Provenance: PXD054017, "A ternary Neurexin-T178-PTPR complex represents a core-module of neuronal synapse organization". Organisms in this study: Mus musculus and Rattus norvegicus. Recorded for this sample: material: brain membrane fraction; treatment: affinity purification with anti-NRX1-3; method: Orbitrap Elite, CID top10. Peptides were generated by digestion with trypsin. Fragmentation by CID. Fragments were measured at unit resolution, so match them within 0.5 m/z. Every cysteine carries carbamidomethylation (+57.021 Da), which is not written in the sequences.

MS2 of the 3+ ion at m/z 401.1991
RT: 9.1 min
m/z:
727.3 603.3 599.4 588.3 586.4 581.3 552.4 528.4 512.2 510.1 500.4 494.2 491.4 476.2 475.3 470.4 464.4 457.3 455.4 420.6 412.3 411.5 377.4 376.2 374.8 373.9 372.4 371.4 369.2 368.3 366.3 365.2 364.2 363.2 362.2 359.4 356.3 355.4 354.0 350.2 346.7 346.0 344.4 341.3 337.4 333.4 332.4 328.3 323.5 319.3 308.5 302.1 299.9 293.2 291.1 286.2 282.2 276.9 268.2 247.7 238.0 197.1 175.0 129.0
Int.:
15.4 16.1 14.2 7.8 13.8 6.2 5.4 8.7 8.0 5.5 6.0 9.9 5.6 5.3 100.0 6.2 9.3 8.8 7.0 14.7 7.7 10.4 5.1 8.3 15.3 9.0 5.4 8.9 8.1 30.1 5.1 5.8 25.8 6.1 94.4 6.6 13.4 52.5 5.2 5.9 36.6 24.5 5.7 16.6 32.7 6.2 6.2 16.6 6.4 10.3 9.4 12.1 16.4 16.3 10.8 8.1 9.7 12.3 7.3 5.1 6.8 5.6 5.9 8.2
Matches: {"AS[Formyl]HSTSQLSQK": "very low, 25%", "ASHS[Formyl]TSQLSQK": "very low, 25%", "ASHST[Formyl]SQLSQK": "very low, 20%", "[Formyl]-ASHSTSQLSQK": "very low, 15%", "none of these": "very low, 15%"}
The fragments leave the site open.
Assigned peaks (first sequence):
- 302.1: y5++
- 346.0: y6++
- 355.4: b7-H2O++
- 362.2: y3+
- 363.2: y3+ isotope
- 364.2: b7++
- 420.6: b8++
- 457.3: y4-H2O+
- 464.4: b9++
- 475.3: y4+
- 476.2: y4+ isotope
- 494.2: b5-H2O+
- 512.2: b5+
- 528.4: b10++
- 581.3: b6-H2O+
- 586.4: y5-NH3+
- 599.4: b6+
- 603.3: y5+
- 727.3: b7+